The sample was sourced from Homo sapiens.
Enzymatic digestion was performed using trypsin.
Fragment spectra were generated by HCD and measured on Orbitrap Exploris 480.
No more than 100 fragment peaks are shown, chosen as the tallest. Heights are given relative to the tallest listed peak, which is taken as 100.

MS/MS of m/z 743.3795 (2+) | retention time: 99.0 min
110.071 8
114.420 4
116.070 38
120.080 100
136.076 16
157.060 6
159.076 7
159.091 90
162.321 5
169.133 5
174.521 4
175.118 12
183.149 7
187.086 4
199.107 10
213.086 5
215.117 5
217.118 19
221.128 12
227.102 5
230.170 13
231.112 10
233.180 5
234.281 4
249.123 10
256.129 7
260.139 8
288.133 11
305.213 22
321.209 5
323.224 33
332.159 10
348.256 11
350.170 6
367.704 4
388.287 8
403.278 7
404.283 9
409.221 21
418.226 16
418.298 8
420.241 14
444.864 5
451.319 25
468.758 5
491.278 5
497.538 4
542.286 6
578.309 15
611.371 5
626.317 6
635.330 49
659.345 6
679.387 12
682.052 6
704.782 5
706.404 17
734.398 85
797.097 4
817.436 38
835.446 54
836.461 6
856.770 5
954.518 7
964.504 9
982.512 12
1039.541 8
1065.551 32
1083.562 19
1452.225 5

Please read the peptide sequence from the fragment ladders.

The precursor sits at m/z 743.3795 with charge 2+, so the neutral mass is 1484.744 Da.

The b series goes from the N-terminus, and its starting value is a proton (1.007):
b1 420.241: +419.234 = D with the terminal +304.21
b2 491.278: +71.037 = A
b3 578.309: +87.031 = S
b4 635.330: +57.021 = G
b5 734.398: +99.068 = V
b6 835.446: +101.048 = T
b7 982.512: +147.066 = F
b8 1083.562: +101.050 = T
Gap from the last b ion to MH+ - H2O: 384.18 = a gap, left open

Together the steps give (+304.21)-DASGVTFT(384.18 Da), with each open stretch written as its mass.

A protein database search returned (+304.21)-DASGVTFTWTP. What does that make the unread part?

384.18: WTP, 384.180 by calculation
Calculated mass 1484.747 Da; observed 1484.744 Da.

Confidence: 99%
Assignments: 116.07 y1, 217.12 y2, 420.24 b1, 491.28 b2, 578.31 b3, 635.33 b4, 734.40 b5, 835.45 b6, 982.51 b7, 1083.56 b8, 199.11 y2-H2O, 817.44 b6-H2O, 964.50 b7-H2O, 1065.55 b8-H2O, 706.40 a5, 954.52 a7, 159.08 internal-AS, 221.13 internal-TF-CO, 231.11 internal-TF-H2O, 249.12 internal-TF, 260.14 internal-TW-CO, 288.13 internal-TW, 332.16 internal-TFT-H2O, 350.17 internal-TFT, 120.08 F immonium, 159.09 W immonium, 305.21 whole tag